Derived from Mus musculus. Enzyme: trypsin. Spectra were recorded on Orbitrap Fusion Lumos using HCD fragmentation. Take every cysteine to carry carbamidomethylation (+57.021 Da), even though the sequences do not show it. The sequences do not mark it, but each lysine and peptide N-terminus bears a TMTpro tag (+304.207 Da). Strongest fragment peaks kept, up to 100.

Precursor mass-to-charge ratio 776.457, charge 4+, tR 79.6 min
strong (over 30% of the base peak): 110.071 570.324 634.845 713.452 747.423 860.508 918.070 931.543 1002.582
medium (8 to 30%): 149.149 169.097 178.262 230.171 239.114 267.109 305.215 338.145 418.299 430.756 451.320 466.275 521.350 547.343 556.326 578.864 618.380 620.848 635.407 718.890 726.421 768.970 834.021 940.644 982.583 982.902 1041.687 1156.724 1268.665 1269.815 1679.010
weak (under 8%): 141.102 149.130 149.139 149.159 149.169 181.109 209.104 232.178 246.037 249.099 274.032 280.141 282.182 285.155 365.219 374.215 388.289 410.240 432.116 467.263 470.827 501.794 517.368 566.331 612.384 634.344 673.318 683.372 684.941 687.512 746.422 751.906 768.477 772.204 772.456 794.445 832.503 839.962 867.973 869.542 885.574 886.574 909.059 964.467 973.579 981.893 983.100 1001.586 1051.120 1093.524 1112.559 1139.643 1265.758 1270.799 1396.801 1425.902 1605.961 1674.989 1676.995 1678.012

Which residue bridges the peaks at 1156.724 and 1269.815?
It works out to 113.091, which fits leucine or isoleucine (L/I) (residue mass 113.084).

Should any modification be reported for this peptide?
No, nothing to report.

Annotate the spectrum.
451.320 y1; 940.644 y3; 470.827 y3^2; 1041.687 y4; 521.350 y4^2; 1156.724 y5; 578.864 y5^2; 1269.815 y6; 635.407 y6^2; 684.941 y7^2; 1425.902 y8; 713.452 y8^2; 834.021 y10^2; 869.542 y11^2; 918.070 y12^2; 612.384 y12^3; 982.583 y13^2; 1051.120 y14^2; 418.299 b1; 547.343 b2; 618.380 b3; 747.423 b4; 860.508 b5; 931.543 b6; 1002.582 b7; 1139.643 b8; 570.324 b8^2; 634.845 b9^2; 683.372 b10^2; 718.890 b11^2; 867.973 b14^2; 768.477 y9-H2O^2; 768.970 y9-NH3^2; 909.059 y12-H2O^2; 973.579 y13-H2O^2; 772.204 precursor-NH3^4; 141.102 internal-PA-CO; 169.097 internal-PA; 181.109 internal-AH-CO; 209.104 internal-AH; 239.114 internal-HE-CO; 249.099 internal-HE-H2O; 267.109 internal-HE; 280.141 internal-AAH; 282.182 internal-PAI; 285.155 internal-QGV; 338.145 internal-AHE; 410.240 internal-PAIQ; 467.263 internal-PAIQG; 566.331 internal-PAIQGV; 110.071 imm(H); 305.215 whole tag; 772.456 precursor-NH3^4 13C

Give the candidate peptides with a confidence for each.
LEAELAAHEPAIQGVLDTGKK
How sure: 99%

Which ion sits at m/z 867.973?
m/z 867.973: b14^2, the first 14 residues (LEAELAAHEPAIQG), charge 2+.

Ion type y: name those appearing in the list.
y1, y3, y4, y5, y6, y7, y8, y10, y11, y12, y13 and y14.

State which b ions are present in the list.
b1, b2, b3, b4, b5, b6, b7, b8, b9, b10, b11 and b14.